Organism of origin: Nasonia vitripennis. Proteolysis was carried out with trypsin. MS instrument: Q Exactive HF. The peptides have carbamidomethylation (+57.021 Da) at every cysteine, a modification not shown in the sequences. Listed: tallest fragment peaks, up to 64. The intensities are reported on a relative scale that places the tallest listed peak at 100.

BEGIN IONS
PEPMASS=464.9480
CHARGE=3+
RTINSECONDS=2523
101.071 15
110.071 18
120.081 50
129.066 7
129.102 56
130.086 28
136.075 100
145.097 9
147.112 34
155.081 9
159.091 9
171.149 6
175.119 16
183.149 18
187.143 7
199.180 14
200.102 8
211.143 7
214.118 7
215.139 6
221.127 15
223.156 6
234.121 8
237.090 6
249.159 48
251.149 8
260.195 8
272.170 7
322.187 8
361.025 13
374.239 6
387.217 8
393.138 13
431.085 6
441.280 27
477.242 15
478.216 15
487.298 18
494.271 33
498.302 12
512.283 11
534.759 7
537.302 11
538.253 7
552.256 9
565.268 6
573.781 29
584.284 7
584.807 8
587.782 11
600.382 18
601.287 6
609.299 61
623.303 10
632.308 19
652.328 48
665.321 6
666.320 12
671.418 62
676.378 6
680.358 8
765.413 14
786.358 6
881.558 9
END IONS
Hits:
#1 QAVVNPIALSKPR (prob. 99%)
Mods: none
Elemental formula: C62H109N19O17
Monoisotopic mass: 1391.8249 Da
Explained intensity: 22%
Cleavages seen: 8 of 12
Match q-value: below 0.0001
Measured neutral mass: 1391.822 Da
Stretches of unproven order: Q1-A2, P6-I7, S10-K11
Fragment ions:
  175.119 y(1)
  272.170 y(2)
  487.298 y(4)
  600.382 y(5)
  671.418 y(6)
  881.558 y(8)
  441.280 y(8)(2+)
  498.302 y(9)(2+)
  200.102 b(2)
  512.283 b(5)
  494.271 b(5)-H2O
  101.071 a(1)
Likely also present: YIDYNLK, 2+, precursor 464.74. Ions: y(1) 147.112, y(2) 260.195, y(3) 374.239, y(4) 537.302, y(5) 652.328, y(6) 765.413